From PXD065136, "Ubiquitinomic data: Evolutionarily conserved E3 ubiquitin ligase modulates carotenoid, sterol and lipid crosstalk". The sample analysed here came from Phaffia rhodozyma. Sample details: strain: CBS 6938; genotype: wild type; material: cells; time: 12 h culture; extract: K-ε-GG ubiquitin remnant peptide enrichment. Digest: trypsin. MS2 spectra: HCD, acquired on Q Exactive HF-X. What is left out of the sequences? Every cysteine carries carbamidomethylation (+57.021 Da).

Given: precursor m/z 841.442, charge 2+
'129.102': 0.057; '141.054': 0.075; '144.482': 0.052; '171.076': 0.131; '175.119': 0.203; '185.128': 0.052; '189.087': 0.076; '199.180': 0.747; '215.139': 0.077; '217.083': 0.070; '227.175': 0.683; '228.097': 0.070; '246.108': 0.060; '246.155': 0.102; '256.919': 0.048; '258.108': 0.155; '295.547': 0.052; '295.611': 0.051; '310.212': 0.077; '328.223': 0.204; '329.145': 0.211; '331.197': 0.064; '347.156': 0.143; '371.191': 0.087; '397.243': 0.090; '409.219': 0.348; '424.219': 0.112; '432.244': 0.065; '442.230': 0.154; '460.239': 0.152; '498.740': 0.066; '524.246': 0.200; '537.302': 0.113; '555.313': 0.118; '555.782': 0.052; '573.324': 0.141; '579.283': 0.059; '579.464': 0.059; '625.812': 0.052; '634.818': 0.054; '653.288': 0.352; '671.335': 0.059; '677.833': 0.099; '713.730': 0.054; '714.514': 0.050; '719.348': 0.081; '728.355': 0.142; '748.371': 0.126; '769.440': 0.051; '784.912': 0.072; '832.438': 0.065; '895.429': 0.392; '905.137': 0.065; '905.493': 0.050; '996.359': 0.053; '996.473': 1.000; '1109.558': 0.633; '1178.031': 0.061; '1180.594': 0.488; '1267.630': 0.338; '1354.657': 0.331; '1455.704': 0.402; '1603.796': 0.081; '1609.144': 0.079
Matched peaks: y1 +R 175.119, y2 +A 246.155, y3 +Y 409.219, y4 +D 524.246, y5 +E 653.288, y6 +K(+114.04) 895.429, y7 +T 996.473, y7++ 498.740, y8 +I 1109.558, y9 +A 1180.594, y10 +S 1267.630, y11 +S 1354.657, y11++ 677.833, y12 +T 1455.704, y12++ 728.355, b2 +LL 227.175, b3 +T 328.223, b6 +SSA 573.324, y12-H2O++ 719.348, b3-H2O 310.212, b4-H2O 397.243, b6-H2O 555.313, b8-H2O 769.440, a2 199.180, parent-H2O++ 832.438, internal TS-H2O 171.076, internal AI 185.128, internal TS 189.087, internal LT 215.139, internal SSA-H2O 228.097, internal SSA 246.108, internal TSSA 347.156
Interpretation: LLTSSAITK(+114.04)EDYAR
Est. probability: 0.99
Modified residues: a diglycine remnant of ubiquitin on K9 | Chemical formula: C72H120N20O26 | Calculated mass: 1680.8683 Da | Explained intensity: 76% | Bond coverage: 12 of 13 | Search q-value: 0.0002 | Source protein: non-specific serine/threonine protein kinase (A0A0F7SYN7) | Species: Phaffia rhodozyma | Neutral mass: 1680.869 Da